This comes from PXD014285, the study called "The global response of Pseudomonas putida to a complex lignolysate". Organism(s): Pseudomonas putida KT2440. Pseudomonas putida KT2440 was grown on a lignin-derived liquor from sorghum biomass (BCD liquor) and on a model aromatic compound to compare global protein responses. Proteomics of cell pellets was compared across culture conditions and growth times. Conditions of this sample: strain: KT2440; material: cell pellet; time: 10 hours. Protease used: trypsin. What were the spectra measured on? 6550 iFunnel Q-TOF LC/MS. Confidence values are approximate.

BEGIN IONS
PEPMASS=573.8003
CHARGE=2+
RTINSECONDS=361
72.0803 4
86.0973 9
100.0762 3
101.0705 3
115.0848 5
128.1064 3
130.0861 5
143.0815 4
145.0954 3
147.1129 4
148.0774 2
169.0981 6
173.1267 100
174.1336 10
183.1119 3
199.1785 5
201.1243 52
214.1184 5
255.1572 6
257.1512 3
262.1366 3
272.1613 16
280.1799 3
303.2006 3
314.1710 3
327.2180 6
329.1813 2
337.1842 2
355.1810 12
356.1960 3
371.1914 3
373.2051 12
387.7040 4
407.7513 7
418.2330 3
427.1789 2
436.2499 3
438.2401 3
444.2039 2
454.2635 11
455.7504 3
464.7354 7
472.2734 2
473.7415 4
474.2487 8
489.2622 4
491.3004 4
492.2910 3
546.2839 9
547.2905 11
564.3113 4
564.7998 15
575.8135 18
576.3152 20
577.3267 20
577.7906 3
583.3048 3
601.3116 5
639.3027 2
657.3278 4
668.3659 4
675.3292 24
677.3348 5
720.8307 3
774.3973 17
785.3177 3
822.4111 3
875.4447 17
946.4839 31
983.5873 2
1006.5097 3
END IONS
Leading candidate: SIATVEGADVGK
P(correct): 99%
PTMs: none; Chemical formula: C48H83N13O19; Share of listed intensity explained: 61%; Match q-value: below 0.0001; Species: Pseudomonas putida
Ion assignments:
ion	m/z
imm V	72.0803
imm L/I	86.0973
y1-17	130.0861
y1	147.1129
a2	173.1267
b2-18	183.1119
b2	201.1243
b3	272.1613
y3	303.2006
b4	373.2051
y8^2	387.7040
y4	418.2330
b5-18	454.2635
y10-18^2	464.7354
b5	472.2734
y10^2	473.7415
y5	489.2622
y6	546.2839
precursor-18^2	564.7998
b6-18	583.3048
b6	601.3116
y7-18	657.3278
y7	675.3292
y8	774.3973
y9	875.4447
y10	946.4839